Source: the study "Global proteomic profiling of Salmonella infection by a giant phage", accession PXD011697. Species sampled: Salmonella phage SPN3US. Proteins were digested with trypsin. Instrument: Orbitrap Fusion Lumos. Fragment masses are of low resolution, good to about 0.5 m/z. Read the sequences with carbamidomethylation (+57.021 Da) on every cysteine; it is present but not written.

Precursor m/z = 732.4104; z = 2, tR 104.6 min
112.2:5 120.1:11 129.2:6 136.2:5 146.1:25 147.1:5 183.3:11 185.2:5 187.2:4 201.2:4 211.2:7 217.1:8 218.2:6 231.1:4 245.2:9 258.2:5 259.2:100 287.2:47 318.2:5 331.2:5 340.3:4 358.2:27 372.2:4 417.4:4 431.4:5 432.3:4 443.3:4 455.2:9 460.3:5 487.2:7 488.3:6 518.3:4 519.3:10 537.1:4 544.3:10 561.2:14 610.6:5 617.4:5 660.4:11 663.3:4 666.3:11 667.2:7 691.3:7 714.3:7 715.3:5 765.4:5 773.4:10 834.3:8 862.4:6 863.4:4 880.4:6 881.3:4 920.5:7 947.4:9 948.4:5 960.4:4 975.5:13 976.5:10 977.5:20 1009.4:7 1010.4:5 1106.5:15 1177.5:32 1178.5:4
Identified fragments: a1 at 112.2; immonium F at 120.1; y1 at 147.1; y2-NH3 at 201.2; a2 at 259.2; b2 at 287.2; y3 at 331.2; b3-H2O at 340.3; b3 at 358.2; y4-NH3 at 443.3; y4 at 460.3; b4 at 487.2; b5 at 544.3; y5 at 561.2; y6 at 660.4; b6 at 691.3; y7 at 773.4; y8 at 920.5; y9-NH3 at 960.4; y9 at 977.5; y10 at 1106.5; y11 at 1177.5; y11 iso1 at 1178.5
Interpretation: [Delta:H(2)C(2)]-LFAEGFLVTEIAK [likely, 80%]
Observed mass: 1462.806 Da